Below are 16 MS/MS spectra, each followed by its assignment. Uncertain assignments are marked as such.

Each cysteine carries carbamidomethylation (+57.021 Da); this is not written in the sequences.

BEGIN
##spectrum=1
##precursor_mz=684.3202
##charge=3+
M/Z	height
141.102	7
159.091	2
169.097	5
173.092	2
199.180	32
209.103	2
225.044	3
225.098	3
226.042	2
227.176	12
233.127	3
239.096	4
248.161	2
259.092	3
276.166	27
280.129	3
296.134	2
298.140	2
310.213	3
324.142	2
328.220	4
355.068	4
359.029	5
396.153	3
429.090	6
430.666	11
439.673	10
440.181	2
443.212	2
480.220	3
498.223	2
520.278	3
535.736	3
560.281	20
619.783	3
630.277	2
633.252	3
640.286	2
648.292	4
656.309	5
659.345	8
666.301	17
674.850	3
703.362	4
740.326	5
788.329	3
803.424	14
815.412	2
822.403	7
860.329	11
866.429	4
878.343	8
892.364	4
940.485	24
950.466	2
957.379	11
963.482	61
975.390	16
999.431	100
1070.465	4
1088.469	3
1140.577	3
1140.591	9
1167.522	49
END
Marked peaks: 703.362 -> y6; 866.429 -> y7; 963.482 -> y8; 209.103 -> b2; 296.134 -> b3; 396.153 -> b7++; 878.343 -> b8; 439.673 -> b8++; 975.390 -> b9; 1088.469 -> b10; 860.329 -> b8-H2O; 430.666 -> b8-H2O++; 957.379 -> b9-H2O; 1070.465 -> b10-H2O; 535.736 -> b10-H2O++; 1167.522 -> b11-H2O; 443.212 -> int(EEIA); 633.252 -> int(PYNEE)
Hits:
#1 AHSHDQDSPLPYNEEIAK: 90%
Intensity explained: 35%
Backbone bonds with an ion: 8 of 17

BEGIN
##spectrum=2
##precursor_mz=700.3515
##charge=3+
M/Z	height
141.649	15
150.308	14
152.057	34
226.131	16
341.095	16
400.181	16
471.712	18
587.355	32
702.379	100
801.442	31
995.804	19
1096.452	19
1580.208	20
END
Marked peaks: 587.355 -> y5; 702.379 -> y6; 801.442 -> y7; 400.181 -> int(AAQE)
Hits:
#1 GAAAQEIVWDDAAVDALLDR: 60%

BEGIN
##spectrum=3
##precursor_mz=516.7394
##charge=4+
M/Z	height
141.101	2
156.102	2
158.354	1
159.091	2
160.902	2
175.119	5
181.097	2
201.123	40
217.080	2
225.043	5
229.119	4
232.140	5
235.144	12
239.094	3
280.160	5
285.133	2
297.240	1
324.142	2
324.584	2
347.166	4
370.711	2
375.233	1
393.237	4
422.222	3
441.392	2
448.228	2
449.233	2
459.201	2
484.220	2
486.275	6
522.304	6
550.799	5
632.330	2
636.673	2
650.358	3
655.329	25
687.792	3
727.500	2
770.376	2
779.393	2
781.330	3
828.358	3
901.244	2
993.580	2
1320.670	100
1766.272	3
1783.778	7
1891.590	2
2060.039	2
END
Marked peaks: 175.119 -> y1; 232.140 -> y2; 347.166 -> y3; 484.220 -> y4; 828.358 -> y7; 687.792 -> y11++; 1783.778 -> y14-H2O; 486.275 -> b4-H2O; 235.144 -> a2; 159.091 -> imm W
Hits:
#1 VYQLWHFDFSEQHDGR: 90%
Intensity explained: 16%
Backbone bonds with an ion: 6 of 15

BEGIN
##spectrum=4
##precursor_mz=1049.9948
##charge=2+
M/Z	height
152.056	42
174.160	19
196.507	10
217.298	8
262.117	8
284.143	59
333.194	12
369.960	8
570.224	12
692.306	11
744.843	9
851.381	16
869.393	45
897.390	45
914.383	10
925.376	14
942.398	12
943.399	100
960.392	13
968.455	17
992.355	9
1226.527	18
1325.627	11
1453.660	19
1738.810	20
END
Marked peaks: 692.306 -> y6; 968.455 -> y8; 1226.527 -> y10; 1325.627 -> y11; 1453.660 -> y12; 1738.810 -> y15; 262.117 -> b3
Hits:
#1 GFGVDGLQVEELYSLDDDK: 90%
Intensity explained: 19%
Backbone bonds with an ion: 7 of 18

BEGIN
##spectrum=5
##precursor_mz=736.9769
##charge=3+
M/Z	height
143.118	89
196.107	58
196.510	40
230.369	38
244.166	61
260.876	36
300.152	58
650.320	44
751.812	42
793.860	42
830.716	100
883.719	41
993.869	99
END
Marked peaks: 244.166 -> y2; 650.320 -> y5; 300.152 -> b3; 143.118 -> a2
Hits:
#1 AVEVNNDSDDNEEQYENPK: 60%

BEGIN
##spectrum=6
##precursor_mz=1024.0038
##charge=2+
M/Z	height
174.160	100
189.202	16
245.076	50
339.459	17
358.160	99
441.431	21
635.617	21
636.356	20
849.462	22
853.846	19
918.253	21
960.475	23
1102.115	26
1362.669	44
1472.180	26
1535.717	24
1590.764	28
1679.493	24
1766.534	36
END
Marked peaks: 849.462 -> y8; 1362.669 -> y13; 1590.764 -> y15; 245.076 -> b2; 358.160 -> b3; 960.475 -> y9-NH3
Hits:
#1 DEIVVEGNDVQFVSQAAAR: 90%
Intensity explained: 42%
Backbone bonds with an ion: 5 of 18

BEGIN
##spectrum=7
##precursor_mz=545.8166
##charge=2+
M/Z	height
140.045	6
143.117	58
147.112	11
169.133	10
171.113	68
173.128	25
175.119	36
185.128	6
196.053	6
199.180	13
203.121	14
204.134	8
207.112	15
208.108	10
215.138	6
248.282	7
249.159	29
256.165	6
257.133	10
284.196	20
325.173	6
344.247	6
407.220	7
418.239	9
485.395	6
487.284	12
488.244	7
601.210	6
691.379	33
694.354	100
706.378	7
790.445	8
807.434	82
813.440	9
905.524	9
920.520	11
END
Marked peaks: 175.119 -> y1; 418.239 -> y4; 694.354 -> y6; 807.434 -> y7; 920.520 -> y8; 171.113 -> b2; 284.196 -> b3; 143.117 -> a2
Hits:
#1 AVILFESGVR: 99%
Intensity explained: 56%
Backbone bonds with an ion: 5 of 9

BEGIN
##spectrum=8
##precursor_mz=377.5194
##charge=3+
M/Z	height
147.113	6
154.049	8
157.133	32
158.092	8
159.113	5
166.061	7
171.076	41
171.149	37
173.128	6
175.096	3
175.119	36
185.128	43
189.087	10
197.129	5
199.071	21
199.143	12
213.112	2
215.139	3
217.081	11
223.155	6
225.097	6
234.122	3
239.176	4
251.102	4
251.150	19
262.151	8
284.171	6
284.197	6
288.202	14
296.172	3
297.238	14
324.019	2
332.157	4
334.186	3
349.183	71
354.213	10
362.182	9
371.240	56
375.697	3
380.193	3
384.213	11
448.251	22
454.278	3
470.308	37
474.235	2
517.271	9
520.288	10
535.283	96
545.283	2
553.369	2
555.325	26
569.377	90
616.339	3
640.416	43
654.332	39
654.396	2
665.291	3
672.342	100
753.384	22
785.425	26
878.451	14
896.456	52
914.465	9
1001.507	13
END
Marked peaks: 175.119 -> y1; 262.151 -> y2; 349.183 -> y3; 175.096 -> y3++; 448.251 -> y4; 535.283 -> y5; 672.342 -> y6; 785.425 -> y7; 914.465 -> y8; 1001.507 -> y9; 217.081 -> b2; 158.092 -> y1-NH3; 332.157 -> y3-NH3; 517.271 -> y5-H2O; 654.332 -> y6-H2O; 384.213 -> y7-H2O++; 896.456 -> y8-H2O; 199.071 -> b2-H2O; 665.291 -> b6-H2O; 189.087 -> a2; 223.155 -> int(LH-CO); 225.097 -> int(HS); 251.150 -> int(LH); 362.182 -> int(ELH-H2O); 380.193 -> int(ELH)
Hits:
#1 ESELHSVSSR: 99%
Intensity explained: 50%
Backbone bonds with an ion: 9 of 9

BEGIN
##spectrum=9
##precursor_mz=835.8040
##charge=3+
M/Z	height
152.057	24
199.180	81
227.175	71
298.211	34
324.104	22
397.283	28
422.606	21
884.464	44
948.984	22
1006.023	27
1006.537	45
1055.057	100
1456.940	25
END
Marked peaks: 884.464 -> y15++; 948.984 -> y16++; 1055.057 -> y18++; 227.175 -> b2; 298.211 -> b3; 397.283 -> b4; 199.180 -> a2
Hits:
#1 LLAVVLEPTRELAAQTYTEFLK: 60%

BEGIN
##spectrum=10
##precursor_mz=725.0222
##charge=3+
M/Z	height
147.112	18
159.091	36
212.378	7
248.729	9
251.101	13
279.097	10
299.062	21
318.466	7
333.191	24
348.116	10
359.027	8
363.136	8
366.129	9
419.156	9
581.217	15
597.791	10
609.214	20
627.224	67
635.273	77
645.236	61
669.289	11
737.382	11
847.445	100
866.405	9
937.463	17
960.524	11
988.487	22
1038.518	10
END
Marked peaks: 147.112 -> y1; 737.382 -> y6; 937.463 -> y8; 1038.518 -> y9; 988.487 -> b8
Hits:
#1 ERFNQLEAFTAEFNEISK: 90%
Intensity explained: 12%
Backbone bonds with an ion: 5 of 17

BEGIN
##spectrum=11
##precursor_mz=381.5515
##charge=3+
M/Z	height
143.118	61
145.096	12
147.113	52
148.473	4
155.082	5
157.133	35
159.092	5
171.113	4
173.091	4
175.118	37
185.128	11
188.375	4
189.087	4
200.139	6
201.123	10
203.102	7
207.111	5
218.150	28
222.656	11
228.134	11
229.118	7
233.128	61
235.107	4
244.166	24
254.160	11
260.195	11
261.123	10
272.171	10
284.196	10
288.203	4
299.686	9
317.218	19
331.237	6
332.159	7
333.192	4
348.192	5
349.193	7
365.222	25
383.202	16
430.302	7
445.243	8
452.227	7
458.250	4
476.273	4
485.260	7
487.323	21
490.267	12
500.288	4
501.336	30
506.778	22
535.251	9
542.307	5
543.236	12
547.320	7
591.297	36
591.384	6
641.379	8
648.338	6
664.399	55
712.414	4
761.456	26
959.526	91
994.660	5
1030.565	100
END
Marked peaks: 147.113 -> y1; 260.195 -> y2; 331.237 -> y3; 430.302 -> y4; 487.323 -> y5; 244.166 -> y5++; 445.243 -> y8++; 254.160 -> b2; 383.202 -> b3; 543.236 -> b4; 485.260 -> y9-NH3++
Hits:
#1 RPECLGVALK: 85%
Intensity explained: 16%
Backbone bonds with an ion: 8 of 9

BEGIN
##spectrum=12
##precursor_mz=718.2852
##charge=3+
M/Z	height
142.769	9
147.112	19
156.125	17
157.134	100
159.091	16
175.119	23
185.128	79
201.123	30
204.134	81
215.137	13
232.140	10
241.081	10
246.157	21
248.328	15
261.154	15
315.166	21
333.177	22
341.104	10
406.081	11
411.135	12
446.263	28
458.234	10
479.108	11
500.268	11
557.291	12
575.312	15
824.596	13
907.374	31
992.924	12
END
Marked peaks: nothing assigned
Hits: none found

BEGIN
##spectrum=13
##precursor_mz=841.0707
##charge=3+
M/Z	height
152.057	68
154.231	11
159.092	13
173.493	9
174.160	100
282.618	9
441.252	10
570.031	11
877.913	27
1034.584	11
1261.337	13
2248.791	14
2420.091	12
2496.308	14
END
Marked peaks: nothing assigned
Hits: unassigned

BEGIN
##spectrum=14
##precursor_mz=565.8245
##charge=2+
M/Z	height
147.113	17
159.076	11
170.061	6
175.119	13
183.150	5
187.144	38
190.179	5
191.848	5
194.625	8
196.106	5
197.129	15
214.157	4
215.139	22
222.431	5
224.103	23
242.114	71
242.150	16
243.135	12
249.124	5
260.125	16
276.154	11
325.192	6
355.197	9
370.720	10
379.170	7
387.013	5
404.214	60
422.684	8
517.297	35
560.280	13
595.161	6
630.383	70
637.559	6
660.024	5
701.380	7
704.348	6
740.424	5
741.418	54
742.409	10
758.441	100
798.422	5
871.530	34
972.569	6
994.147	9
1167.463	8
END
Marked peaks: 147.113 -> y1; 871.530 -> y9; 972.569 -> y10; 159.076 -> b2; 260.125 -> b3; 242.114 -> b3-H2O
Hits:
#1 ASTVASGPLLSK: 35%

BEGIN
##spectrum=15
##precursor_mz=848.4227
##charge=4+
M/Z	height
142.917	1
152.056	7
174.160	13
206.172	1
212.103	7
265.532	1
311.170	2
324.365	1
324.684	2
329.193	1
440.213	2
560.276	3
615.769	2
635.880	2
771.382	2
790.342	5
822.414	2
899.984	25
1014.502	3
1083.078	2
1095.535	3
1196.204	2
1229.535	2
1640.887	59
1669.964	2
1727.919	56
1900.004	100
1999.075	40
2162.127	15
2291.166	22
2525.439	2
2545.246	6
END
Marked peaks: 329.193 -> y3; 1640.887 -> y16; 1727.919 -> y17; 899.984 -> y18++; 1900.004 -> y19; 1999.075 -> y20; 2162.127 -> y21; 2291.166 -> y22; 790.342 -> b9; 1229.535 -> b13; 212.103 -> int(NP); 311.170 -> int(PNV); 440.213 -> int(PNVE)
Hits:
#1 GTQGSSSANPNVEYVTASPNSPRPLPGPVAEGPR: 90%
Intensity explained: 85%
Backbone bonds with an ion: 9 of 33

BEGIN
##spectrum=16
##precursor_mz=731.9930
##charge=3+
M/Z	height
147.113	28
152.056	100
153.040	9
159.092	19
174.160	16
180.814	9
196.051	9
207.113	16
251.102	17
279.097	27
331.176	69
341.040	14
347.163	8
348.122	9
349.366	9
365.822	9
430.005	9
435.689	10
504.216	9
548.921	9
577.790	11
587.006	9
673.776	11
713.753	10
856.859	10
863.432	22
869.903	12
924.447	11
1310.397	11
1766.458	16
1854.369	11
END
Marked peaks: nothing assigned
Hits: unassigned

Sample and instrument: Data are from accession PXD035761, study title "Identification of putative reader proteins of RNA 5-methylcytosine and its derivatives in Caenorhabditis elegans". Sampled organism(s): Caenorhabditis elegans. The proteins had been digested by trypsin. Instrument used: Q Exactive. Fragment peaks have been charge-reduced to 1+ wherever their charge could be determined.